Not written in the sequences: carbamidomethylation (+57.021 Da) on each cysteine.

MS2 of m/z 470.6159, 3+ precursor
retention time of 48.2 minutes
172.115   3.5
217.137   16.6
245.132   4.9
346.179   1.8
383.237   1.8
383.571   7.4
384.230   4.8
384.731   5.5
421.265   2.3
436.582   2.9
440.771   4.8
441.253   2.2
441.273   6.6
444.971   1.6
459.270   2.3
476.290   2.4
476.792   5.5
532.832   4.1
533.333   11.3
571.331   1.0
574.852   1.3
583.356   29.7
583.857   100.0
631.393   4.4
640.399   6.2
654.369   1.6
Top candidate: MITLAIPVNKPGR [0.99]
Mods: none
Elemental formula: C63H112N18O16S
Error: +2.4 ppm
Explained intensity: 31%
Backbone bonds with an ion: 6 of 12
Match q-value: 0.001
Peaks accounted for:
- y5, 571.331
- y7++, 384.230
- y8++, 440.771
- y9++, 476.290
- y10++, 532.832
- y11++, 583.356
- b2, 245.132
- b3, 346.179
- b4-H2O, 441.253
- a2, 217.137

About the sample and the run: The enzyme used for digestion was trypsin. Mass spectrometer: LTQ Orbitrap. Fragmentation method: CID.